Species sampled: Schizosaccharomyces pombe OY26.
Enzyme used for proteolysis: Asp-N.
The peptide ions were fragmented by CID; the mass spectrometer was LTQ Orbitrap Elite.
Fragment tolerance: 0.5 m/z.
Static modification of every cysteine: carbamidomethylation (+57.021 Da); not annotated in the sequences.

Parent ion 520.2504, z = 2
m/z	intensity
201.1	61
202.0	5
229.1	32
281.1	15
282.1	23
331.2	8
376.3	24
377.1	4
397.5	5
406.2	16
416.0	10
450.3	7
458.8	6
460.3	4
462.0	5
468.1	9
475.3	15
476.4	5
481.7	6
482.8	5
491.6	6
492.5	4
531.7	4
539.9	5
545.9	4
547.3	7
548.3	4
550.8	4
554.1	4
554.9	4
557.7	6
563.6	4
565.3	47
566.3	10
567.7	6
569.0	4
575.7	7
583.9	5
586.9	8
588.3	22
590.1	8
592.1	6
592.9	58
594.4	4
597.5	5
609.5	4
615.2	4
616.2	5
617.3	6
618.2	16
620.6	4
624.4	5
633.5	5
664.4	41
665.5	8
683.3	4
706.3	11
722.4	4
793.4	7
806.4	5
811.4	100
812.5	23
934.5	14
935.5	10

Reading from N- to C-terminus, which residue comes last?
S, serine.

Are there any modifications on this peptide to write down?
The answer is no.

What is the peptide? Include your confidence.
DIFVDTDKS 99%

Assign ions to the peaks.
{"201.1": "a(2)", "229.1": "b(2)", "331.2": "y(3)-H2O", "376.3": "b(3)", "377.1": "b(3) iso1", "406.2": "y(7)^2+", "450.3": "y(4)", "468.1": "b(8)^2+", "475.3": "b(4)", "476.4": "b(4) iso1", "547.3": "y(5)-H2O", "565.3": "y(5)", "566.3": "y(5) iso1", "664.4": "y(6)", "665.5": "y(6) iso1", "793.4": "y(7)-H2O", "806.4": "b(7)", "811.4": "y(7)", "812.5": "y(7) iso1", "934.5": "b(8)", "935.5": "b(8) iso1"}

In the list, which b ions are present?
b2, b3, b4, b7 and b8.

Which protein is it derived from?
Threonine--tRNA ligase, cytoplasmic (ths1, P87144), residues 624 to 632.

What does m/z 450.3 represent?
At m/z 450.3 the ion is y(4), which denotes the last 4 residues (TDKS), charge 1+.